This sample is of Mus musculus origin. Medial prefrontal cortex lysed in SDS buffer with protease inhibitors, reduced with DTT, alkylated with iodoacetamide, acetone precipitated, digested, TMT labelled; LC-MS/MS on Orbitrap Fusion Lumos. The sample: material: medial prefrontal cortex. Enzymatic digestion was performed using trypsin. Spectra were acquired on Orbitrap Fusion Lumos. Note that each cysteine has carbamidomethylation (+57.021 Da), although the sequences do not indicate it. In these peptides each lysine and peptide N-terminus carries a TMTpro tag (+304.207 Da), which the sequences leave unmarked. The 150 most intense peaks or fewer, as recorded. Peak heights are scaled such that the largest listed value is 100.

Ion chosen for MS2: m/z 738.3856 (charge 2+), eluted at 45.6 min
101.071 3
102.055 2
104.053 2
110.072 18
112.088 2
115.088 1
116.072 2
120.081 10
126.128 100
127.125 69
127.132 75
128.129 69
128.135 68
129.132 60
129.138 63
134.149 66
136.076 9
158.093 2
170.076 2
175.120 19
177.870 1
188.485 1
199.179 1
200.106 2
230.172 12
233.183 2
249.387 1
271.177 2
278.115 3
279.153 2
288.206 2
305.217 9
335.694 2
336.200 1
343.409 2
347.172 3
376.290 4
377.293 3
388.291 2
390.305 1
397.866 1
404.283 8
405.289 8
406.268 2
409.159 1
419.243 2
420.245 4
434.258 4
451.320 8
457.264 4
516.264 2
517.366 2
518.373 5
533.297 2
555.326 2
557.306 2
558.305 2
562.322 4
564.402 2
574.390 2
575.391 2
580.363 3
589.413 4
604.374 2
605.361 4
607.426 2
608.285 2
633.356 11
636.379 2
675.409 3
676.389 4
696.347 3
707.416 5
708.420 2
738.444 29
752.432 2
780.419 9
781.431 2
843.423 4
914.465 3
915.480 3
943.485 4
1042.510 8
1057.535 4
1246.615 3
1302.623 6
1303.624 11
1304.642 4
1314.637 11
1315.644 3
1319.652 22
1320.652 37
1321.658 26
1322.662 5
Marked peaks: 175.120 (y1+ +R), 288.206 (y2+ +L), 419.243 (y3+ +M), 533.297 (y4+ +N), 696.347 (y5+ +Y), 843.423 (y6+ +F), 914.465 (y7+ +A), 1042.510 (y8+ +Q), 434.258 (b1+ +E), 562.322 (b2+ +Q), 633.356 (b3+ +A), 780.419 (b4+ +F), 943.485 (b5+ +Y), 1057.535 (b6+ +N), 158.093 (y1-NH3+), 271.177 (y2-NH3+), 516.264 (y4-NH3+), 406.268 (a1+), 605.361 (a3+), 752.432 (a4+), 347.172 (int. QAF), 409.159 (int. YNM), 101.071 (Q immonium), 102.055 (E immonium), 104.053 (M immonium), 112.088 (R-NH3 immonium), 120.081 (F immonium), 136.076 (Y immonium), 305.217 (whole tag), 126.128 (reporter ion), 127.125 (reporter ion), 127.132 (reporter ion), 128.129 (reporter ion), 128.135 (reporter ion), 129.132 (reporter ion), 129.138 (reporter ion), 134.149 (reporter ion)
Assignment: EQAFYNMLR
Reliability: secure
Alternatives: none
Elemental formula: C60[13C]7H103N15[15N]2O18S | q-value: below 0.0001 | Taxon: Mus musculus | Measured neutral mass: 1474.757 Da | Order not shown by the fragments: none